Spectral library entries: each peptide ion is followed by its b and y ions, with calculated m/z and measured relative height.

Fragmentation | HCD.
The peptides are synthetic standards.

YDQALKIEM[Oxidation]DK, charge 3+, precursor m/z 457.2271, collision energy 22
147.1128 : 2 y(1)
262.1397 : 1 y(2)
279.0975 : 18 b(2)
326.1545 : 2 y(5)^2
360.1898 : 1 b(6)^2
390.2020 : 6 y(6)^2
407.1561 : 4 b(3)
409.1751 : 2 y(3)
446.7440 : 8 y(7)^2
478.1932 : 3 b(4)
482.2626 : 21 y(8)^2
538.2177 : 3 y(4)
546.2919 : 54 y(9)^2
591.2773 : 2 b(5)
603.8054 : 100 y(10)^2
612.2843 : 1 b(10)^2
651.3018 : 7 y(5)
719.3723 : 1 b(6)
779.3968 : 2 y(6)
892.4808 : 1 y(7)
963.5179 : 1 y(8)

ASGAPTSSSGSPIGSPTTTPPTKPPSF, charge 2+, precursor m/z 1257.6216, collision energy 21
216.0979 : 1 b(3)
287.1350 : 3 b(4)
350.1711 : 1 y(3)
384.1878 : 1 b(5)
447.2238 : 51 y(4)
485.2354 : 4 b(6)
572.2675 : 4 b(7)
575.3188 : 6 y(5)
659.2995 : 5 b(8)
746.3315 : 6 b(9)
773.4192 : 4 y(7)
803.3530 : 4 b(10)
870.4720 : 100 y(8)
890.3850 : 26 b(11)
971.5197 : 9 y(9)
1015.5074 : 1 y(21)^2
1072.5674 : 3 y(10)
1083.0397 : 2 b(24)^2
1100.5219 : 21 b(13)
1114.5577 : 45 y(23)^2
1150.0763 : 3 y(24)^2
1157.5433 : 4 b(14)
1173.6150 : 1 y(11)
1175.0820 : 6 b(26)^2
1178.5870 : 7 y(25)^2
1244.5753 : 16 b(15)
1270.6677 : 21 y(12)
1357.6998 : 4 y(13)
1414.7213 : 18 y(14)
1442.6758 : 2 b(17)
1543.7235 : 2 b(18)
1624.8582 : 18 y(16)
1644.7711 : 29 b(19)
1711.8901 : 2 y(17)
1768.9116 : 3 y(18)
1855.9436 : 3 y(19)
1939.9243 : 1 b(22)
1942.9757 : 2 y(20)

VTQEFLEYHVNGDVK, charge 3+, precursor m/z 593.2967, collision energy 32
147.1128 : 36 y(1)
201.1234 : 35 b(2)
246.1812 : 100 y(2)
329.1819 : 2 b(3)
361.2082 : 2 y(3)
384.7036 : 9 y(7)^2
418.2296 : 6 y(4)
458.2245 : 4 b(4)
466.2352 : 17 y(8)^2
530.7565 : 20 y(9)^2
532.2725 : 29 y(5)
587.2986 : 31 y(10)^2
605.2930 : 1 b(5)
631.3409 : 33 y(6)
660.8328 : 33 y(11)^2
725.3541 : 37 y(12)^2
768.3999 : 39 y(7)
789.3834 : 13 y(13)^2
839.9072 : 16 y(14)^2
931.4632 : 38 y(8)
1060.5059 : 32 y(9)
1147.5419 : 1 b(9)
1173.5898 : 17 y(10)
1320.6583 : 13 y(11)
1449.7009 : 7 y(12)

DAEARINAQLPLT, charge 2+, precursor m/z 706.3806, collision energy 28
120.0655 : 1 y(1)
187.0713 : 2 b(2)
233.1496 : 5 y(2)
316.1139 : 1 b(3)
330.2024 : 81 y(3)
385.6932 : 1 b(7)^2
387.1510 : 1 b(4)
421.2118 : 3 b(8)^2
443.2864 : 11 y(4)
485.2411 : 13 b(9)^2
541.7831 : 12 b(10)^2
543.2521 : 2 b(5)
571.3450 : 1 y(5)
590.3094 : 7 b(11)^2
642.3821 : 1 y(6)
646.8515 : 1 b(12)^2
656.3362 : 2 b(6)
770.3792 : 4 b(7)
841.4163 : 5 b(8)
969.4749 : 28 b(9)
1025.6102 : 1 y(9)
1082.5588 : 100 b(10)
1096.6473 : 1 y(10)
1292.6957 : 1 b(12)